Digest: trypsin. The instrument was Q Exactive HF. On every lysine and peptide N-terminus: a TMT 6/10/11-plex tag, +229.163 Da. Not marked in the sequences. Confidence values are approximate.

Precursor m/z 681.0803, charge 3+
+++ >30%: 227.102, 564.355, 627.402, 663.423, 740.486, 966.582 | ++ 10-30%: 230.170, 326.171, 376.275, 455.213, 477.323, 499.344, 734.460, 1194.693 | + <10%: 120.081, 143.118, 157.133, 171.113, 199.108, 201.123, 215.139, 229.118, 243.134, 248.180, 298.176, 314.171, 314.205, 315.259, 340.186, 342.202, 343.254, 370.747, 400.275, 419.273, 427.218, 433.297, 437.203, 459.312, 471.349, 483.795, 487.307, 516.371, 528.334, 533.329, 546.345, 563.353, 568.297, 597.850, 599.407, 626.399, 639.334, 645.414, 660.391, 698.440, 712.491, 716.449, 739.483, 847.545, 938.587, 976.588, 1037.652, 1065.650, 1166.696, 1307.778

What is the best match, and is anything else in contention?
1. IGVQLPEVELAVSTK, very strong

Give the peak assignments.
{"int. AV-CO": 143.118, "int. AV": 171.113, "int. PE-CO": 199.108, "int. EV-CO": 201.123, "int. EL-CO": 215.139, "int. PE": 227.102, "int. EV": 229.118, "tag ion": 230.170, "int. EL": 243.134, "int. ELA": 314.171, "a1": 315.259, "int. PEV": 326.171, "int. LPE": 340.186, "int. VEL": 342.202, "b1": 343.254, "y1": 376.275, "b2": 400.275, "int. PEVE": 455.213, "y2-H2O": 459.312, "a3": 471.349, "y2": 477.323, "b3": 499.344, "y3-H2O": 546.345, "y3": 564.355, "int. PEVEL": 568.297, "a4": 599.407, "b4": 627.402, "int. PEVELA": 639.334, "y4-H2O": 645.414, "y4": 663.423, "a5": 712.491, "y5-H2O": 716.449, "y5": 734.460, "b5": 740.486, "y6": 847.545, "a7": 938.587, "b7": 966.582, "y7": 976.588, "a8": 1037.652, "b8": 1065.650, "a9": 1166.696, "b9": 1194.693, "b10": 1307.778}

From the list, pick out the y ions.
y1, y2, y3, y4, y5, y6 and y7.

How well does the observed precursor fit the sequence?
Referenced to the computed m/z of 681.0818, the error is -2.2 ppm.

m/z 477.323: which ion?
Identity of m/z 477.323: y2 - the last 2 residues (TK), charge 1+.

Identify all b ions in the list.
b1, b2, b3, b4, b5, b7, b8, b9 and b10.